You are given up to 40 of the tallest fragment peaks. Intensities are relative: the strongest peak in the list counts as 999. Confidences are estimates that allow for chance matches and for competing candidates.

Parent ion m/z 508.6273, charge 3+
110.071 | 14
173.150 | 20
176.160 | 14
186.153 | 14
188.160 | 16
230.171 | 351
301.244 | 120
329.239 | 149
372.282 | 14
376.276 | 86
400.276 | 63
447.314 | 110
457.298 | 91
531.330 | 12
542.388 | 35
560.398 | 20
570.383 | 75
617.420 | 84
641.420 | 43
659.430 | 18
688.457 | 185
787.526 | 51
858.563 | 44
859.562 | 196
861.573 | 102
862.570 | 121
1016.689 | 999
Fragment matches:
* 110.071 = Imm-H
* 230.171 = cleaved tag
* 457.298 = b_2
Suggested sequence: (+229.16)-QVC(+57.02)AHIVQAIR
Probability correct: 0.60
Neutral mass: 1522.860 Da

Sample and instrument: The sample analysed here came from Homo sapiens. Sample conditions: strain: iPSC line with NKX2-1 GFP and SFTPC tdTomato reporters; material: iPSC-derived alveolar epithelial type 2 cells; genotype: doxycycline-inducible KRAS G12D in AAVS1; extract: whole proteome; tmt mix: doxycycline vs vehicle. Protein digestion was performed with trypsin. Spectra were acquired on Q Exactive HF-X. Fragments with a clear isotope pattern were recalculated as singly charged ions.